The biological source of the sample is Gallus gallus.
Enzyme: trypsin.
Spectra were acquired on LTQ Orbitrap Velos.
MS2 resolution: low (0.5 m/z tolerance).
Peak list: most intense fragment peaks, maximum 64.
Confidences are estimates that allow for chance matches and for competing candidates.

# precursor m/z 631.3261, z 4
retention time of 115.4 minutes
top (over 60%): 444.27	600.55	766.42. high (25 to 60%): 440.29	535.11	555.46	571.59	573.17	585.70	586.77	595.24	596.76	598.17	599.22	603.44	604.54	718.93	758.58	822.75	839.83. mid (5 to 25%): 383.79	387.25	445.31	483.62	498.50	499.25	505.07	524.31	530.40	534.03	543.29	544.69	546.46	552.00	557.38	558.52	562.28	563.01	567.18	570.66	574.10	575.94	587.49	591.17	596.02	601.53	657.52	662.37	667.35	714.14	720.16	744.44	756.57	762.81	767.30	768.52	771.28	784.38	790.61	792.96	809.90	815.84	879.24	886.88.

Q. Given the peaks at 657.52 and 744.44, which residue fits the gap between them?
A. The interval measures 86.92 and matches serine (S), residue mass 87.03.

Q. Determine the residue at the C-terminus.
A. Arginine, written R.

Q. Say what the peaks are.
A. [(387.25, "y3"), (444.27, "y4"), (543.29, "y5"), (657.52, "y6"), (744.44, "y7"), (600.55, "y12++"), (822.75, "y16++"), (667.35, "b6"), (766.42, "b7"), (662.37, "b12++"), (718.93, "b13++"), (879.24, "y17++ or b8"), (445.31, "y4 M+1"), (767.30, "b7 M+1")]

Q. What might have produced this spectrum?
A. M(ox)M(ox)ISTAVIEDAELSLAASNVGLVR
Reliability: 99%

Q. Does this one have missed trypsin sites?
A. It has none.